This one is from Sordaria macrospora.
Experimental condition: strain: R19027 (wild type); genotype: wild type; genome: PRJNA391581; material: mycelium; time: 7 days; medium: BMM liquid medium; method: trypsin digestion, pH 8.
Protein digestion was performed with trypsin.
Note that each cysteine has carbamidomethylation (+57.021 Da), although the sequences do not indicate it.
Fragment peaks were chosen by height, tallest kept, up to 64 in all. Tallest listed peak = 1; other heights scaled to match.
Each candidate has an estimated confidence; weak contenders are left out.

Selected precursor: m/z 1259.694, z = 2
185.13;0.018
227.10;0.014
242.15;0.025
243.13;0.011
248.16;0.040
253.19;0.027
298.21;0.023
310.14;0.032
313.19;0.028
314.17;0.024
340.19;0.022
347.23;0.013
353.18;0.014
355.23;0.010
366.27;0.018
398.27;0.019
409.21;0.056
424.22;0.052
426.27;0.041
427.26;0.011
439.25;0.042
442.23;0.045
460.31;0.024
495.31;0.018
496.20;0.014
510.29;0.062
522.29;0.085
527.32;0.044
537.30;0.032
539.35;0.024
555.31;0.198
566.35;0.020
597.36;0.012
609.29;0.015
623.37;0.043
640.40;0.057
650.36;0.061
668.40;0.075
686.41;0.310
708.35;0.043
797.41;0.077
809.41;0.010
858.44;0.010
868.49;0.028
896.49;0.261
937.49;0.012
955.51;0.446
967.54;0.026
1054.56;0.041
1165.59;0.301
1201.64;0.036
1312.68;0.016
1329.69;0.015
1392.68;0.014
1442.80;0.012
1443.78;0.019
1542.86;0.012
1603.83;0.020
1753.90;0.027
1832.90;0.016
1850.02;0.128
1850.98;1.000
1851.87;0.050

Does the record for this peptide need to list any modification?
No, there is none to report.

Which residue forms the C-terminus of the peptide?
Lysine, K.

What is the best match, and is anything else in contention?
ALLEAGLPPDVIQFVPGDPELVTK, probability 0.99

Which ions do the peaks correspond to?
1850.98	y17
955.51	y9
686.41	y6
555.31	b6
522.29	int PPDVI
668.40	b7
640.40	a7
409.21	int PPDV
527.32	a6
439.25	int PELV
1054.56	y10
248.16	y2
1201.64	y11
310.14	int PPD
537.30	b6-H2O
242.15	int IQ
314.17	int LEA
460.31	y4
298.21	b3
340.19	int PEL
185.13	b2
1312.68	y12-NH3
609.29	int PGDPEL
1329.69	y12
227.10	int PE
496.20	int PGDPE
347.23	y3
1442.80	y13
937.49	y9-H2O
427.26	b4
243.13	int LE
858.44	y8

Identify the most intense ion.
It is y17 at m/z 1850.98: the last 17 residues (PPDVIQFVPGDPELVTK), charge 1+.